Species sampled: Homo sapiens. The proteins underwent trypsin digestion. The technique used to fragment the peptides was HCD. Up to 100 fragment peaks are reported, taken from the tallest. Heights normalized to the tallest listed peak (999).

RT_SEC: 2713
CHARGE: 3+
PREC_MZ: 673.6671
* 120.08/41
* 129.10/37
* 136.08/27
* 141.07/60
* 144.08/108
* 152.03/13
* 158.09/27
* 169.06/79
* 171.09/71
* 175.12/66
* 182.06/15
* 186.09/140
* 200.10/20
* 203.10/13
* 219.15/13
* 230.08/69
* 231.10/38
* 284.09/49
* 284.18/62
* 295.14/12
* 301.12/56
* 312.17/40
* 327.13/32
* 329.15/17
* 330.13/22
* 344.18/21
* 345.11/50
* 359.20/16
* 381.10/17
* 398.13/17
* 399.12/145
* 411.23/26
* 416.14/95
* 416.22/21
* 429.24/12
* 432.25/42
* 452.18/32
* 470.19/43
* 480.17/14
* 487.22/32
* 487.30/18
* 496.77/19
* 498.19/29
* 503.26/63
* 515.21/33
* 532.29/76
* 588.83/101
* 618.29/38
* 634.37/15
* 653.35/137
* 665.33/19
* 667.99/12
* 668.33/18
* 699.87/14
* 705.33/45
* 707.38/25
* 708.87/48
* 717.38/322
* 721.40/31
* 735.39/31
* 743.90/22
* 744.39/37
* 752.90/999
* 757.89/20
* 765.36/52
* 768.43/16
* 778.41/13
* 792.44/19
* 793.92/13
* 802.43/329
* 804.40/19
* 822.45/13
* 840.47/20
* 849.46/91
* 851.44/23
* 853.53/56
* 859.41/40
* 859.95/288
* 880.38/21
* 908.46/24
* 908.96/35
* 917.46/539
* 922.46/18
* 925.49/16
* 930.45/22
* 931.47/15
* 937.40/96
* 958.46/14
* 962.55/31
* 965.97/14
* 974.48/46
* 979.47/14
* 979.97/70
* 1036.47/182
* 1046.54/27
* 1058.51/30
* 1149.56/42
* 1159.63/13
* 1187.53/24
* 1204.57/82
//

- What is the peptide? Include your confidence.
  ANDDVAQEIAERGSQFIR, 99%

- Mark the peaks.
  {"120.08": "immonium F", "158.09": "a2", "169.06": "b2-17", "175.12": "y1", "186.09": "b2", "200.10": "int. AQ", "230.08": "int. ND", "284.09": "b3-17", "301.12": "b3", "329.15": "int. AQE", "330.13": "int. DDV", "345.11": "int. NDD", "398.13": "b4-18", "399.12": "b4-17", "416.14": "b4", "432.25": "y7^2", "487.22": "a5", "496.77": "y8^2", "498.19": "b5-17", "515.21": "b5", "532.29": "y9^2", "588.83": "y10^2", "653.35": "y11^2", "667.99": "p-17^3", "668.33": "p-17^3+i", "707.38": "y6", "708.87": "y12-17^2", "717.38": "y12^2", "743.90": "y13-18^2", "744.39": "y13-17^2", "752.90": "y13^2", "793.92": "y14-17^2", "802.43": "y14^2", "859.95": "y15^2", "908.46": "y16-18^2", "908.96": "y16-18^2+i", "917.46": "y16^2", "965.97": "y17-17^2", "974.48": "y17^2", "1046.54": "y9-17", "1159.63": "y10-17"}

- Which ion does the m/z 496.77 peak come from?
  The ion y8^2 gives the peak at m/z 496.77; it corresponds to the last 8 residues (ERGSQFIR), charge 2+.

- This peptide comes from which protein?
  Protein O-glucosyltransferase 1 (POGLUT1, Q8NBL1), residues 330 to 347.

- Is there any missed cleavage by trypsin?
  1, on the C-terminal side of R12.